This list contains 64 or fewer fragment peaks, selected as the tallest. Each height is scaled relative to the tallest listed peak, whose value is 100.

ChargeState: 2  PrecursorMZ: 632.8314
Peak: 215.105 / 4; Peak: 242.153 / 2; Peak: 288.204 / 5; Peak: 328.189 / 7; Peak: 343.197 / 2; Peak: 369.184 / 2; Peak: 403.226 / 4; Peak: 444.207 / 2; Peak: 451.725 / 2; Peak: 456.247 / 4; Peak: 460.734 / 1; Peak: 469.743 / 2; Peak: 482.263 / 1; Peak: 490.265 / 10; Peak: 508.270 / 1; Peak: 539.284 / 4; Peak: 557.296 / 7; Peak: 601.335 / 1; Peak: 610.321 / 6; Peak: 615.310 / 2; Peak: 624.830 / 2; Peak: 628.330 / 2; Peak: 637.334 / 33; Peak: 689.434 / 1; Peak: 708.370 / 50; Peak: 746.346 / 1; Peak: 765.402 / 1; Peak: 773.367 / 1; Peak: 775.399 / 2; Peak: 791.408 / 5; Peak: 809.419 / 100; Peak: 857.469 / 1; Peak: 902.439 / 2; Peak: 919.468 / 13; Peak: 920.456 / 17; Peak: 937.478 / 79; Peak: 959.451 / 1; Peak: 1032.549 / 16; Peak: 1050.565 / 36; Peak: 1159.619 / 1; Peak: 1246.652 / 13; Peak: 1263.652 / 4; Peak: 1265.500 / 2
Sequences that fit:
* DVIQTAFSDLR | 99%
Calculated mass: 1263.6459 Da
Share of listed intensity explained: 89%
Backbone bonds with an ion: 7 of 10
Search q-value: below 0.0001
Observed mass: 1263.648 Da
Order not fixed by the main ion series: D1-V2, S8-D9, L10-R11
Fragment annotation:
mz,ion
809.419,y7
937.478,y8
708.370,y6
1050.565,y9
637.334,y5
920.456,y8-NH3
1032.549,y9-H2O
919.468,y8-H2O
490.265,y4
557.296,b5
328.189,b3
610.321,b6-H2O
791.408,y7-H2O
288.204,y2
456.247,b4
539.284,b5-H2O
215.105,b2
628.330,b6
343.197,internal IQT
775.399,b7
242.153,internal IQ
959.451,b9-H2O
460.734,y8-NH3++

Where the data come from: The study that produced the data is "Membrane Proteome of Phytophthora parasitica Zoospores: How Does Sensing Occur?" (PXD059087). Derived from Phytophthora nicotianae. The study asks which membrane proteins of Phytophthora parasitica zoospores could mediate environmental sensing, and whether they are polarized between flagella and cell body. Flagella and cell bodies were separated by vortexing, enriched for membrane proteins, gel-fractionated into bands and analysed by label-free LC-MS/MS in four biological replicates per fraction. Sample details: material: zoospore flagella membrane fraction; time: zoospore stage; medium: V8 liquid medium, then 2% water agar for 7 days, zoospores released in water; extract: membrane-enriched (Mem-PER), SDS-PAGE gel band in-gel tryptic digest. Proteolysis: trypsin. Spectra were acquired on timsTOF Pro.